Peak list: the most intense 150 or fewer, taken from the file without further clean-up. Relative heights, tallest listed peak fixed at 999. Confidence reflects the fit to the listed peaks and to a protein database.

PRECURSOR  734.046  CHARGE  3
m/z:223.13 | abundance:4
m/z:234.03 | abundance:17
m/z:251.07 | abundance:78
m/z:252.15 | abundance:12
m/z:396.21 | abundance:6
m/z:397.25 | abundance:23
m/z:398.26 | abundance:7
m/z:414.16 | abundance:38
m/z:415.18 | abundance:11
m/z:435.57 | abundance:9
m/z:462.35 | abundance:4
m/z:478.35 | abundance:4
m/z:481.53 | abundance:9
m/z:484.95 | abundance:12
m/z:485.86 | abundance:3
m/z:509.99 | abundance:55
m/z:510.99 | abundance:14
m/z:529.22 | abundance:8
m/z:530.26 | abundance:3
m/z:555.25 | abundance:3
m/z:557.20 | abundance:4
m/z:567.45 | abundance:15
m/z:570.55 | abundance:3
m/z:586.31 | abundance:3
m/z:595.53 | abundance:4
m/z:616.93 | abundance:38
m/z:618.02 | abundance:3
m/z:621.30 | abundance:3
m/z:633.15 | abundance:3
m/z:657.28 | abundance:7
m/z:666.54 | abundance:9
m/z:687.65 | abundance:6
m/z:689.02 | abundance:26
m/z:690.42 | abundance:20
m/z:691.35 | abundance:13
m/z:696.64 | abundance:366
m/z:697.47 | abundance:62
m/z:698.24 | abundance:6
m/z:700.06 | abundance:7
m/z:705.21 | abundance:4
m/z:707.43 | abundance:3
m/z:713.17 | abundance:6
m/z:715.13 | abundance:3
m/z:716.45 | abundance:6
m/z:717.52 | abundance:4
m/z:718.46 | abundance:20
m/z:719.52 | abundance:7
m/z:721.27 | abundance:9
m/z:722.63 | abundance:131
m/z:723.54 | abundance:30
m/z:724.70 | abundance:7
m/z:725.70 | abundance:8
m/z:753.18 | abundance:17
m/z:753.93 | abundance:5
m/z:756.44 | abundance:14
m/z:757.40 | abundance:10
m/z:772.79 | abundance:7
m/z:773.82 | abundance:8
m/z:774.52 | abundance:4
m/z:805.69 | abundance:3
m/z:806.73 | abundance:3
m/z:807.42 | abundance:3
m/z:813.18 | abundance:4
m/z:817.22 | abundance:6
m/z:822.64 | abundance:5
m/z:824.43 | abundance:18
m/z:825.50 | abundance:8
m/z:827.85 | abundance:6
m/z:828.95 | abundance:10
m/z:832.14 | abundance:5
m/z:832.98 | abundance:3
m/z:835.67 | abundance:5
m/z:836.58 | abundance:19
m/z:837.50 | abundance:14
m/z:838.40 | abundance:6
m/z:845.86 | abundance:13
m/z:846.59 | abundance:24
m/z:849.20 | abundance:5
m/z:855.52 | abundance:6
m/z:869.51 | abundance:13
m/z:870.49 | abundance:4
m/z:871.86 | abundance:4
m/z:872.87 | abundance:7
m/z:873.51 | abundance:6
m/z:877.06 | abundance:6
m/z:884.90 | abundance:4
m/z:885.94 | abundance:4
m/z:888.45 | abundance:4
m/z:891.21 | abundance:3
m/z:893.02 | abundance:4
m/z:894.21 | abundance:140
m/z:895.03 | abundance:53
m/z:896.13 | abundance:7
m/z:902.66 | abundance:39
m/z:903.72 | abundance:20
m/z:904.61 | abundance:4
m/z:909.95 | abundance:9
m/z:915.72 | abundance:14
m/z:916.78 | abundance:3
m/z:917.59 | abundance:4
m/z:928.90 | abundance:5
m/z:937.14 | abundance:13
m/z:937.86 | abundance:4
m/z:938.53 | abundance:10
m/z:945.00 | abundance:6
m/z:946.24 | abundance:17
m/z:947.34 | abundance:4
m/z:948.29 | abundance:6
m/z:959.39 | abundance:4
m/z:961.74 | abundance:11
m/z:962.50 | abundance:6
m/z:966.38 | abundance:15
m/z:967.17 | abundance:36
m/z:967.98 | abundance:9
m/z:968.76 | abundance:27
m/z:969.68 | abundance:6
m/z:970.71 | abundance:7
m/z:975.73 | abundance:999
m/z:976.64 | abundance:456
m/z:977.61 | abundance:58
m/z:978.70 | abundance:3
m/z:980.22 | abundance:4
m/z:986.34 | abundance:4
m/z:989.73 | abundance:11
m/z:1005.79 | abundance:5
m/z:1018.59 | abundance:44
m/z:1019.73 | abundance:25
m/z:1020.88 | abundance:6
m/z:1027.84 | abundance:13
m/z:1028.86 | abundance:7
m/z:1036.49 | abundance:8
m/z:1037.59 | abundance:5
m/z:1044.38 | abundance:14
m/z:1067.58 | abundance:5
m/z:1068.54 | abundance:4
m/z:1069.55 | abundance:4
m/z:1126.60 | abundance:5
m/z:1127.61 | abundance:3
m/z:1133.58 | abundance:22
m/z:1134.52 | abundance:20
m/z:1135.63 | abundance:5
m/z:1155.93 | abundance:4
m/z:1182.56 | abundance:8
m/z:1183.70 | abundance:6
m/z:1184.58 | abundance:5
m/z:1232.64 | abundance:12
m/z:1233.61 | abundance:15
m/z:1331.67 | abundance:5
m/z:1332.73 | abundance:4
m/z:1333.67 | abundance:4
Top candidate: IHYDQVLVVDGHQWISYK, probability 99%
Calculated monoisotopic mass: 2199.1113 Da
Bond coverage: 8 of 17
Measured neutral mass: 2199.116 Da
Residues whose order the peaks leave open: I1-H2, D4-V6, L7-V8, G11-H12, Q13-I15, S16-K18
Peak identities: y3 = 397.25 | y8 = 1018.59 | y9 = 1133.58 | y10^2+ = 616.93 | y12^2+ = 722.63 | y15^2+ = 894.21 | y16^2+ = 975.73 | b2 = 251.07 | b3 = 414.16 | b8 = 968.76 | b12^2+ = 689.02 | b15^2+ = 902.66 | y5 or y17^3+ = 696.64 | y3 M+1 = 398.26 | b3 M+1 = 415.18 | b8 M+1 = 969.68 | y8 M+1 = 1019.73

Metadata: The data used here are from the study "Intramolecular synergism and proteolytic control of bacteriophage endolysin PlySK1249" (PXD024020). Species in the dataset: Streptococcus agalactiae FSL S3-026 and Streptococcus dysgalactiae subsp. equisimilis SK1249. The enzyme used for digestion was trypsin. Low-resolution MS/MS; allow 0.5 m/z on fragment masses.